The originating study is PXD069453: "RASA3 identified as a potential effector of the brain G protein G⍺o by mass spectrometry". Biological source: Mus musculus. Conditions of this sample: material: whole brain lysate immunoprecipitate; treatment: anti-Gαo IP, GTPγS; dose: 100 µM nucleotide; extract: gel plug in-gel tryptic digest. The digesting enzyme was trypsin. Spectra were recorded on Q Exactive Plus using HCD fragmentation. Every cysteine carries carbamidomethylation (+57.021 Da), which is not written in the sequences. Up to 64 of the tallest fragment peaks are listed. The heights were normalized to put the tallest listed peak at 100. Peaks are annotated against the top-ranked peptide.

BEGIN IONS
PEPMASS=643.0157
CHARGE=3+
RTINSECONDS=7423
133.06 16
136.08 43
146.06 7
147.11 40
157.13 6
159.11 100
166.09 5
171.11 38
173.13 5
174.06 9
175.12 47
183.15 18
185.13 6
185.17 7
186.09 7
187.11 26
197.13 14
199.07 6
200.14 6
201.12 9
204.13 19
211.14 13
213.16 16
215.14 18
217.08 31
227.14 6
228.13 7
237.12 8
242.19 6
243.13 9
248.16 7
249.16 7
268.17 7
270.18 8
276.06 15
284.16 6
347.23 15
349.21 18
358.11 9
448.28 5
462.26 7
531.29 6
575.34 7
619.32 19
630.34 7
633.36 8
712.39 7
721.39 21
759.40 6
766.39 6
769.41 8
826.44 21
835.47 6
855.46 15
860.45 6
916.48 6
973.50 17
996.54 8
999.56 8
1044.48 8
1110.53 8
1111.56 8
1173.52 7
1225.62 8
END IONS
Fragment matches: 147.11 [y1 +K], 347.23 [y3 +SL], 462.26 [y4 +D], 575.34 [y5 +L], 712.39 [y6 +H], 826.44 [y7 +N], 996.54 [y9 +GL], 1111.56 [y10 +D], 1225.62 [y11 +N], 171.11 [b1 +(ac)-K], 270.18 [b2 +V], 242.19 [a2]
Suggested sequence: (ac)-KVITAFNDGLNHLDSLK (fairly confident)
Molecular formula: C86H139N23O27 | Explained intensity: 20% | Backbone bonds with an ion: 11 of 16 | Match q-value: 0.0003 | Precursor neutral mass: 1926.025 Da | Stretches of unproven order: I3-F6, G9-L10, S15-L16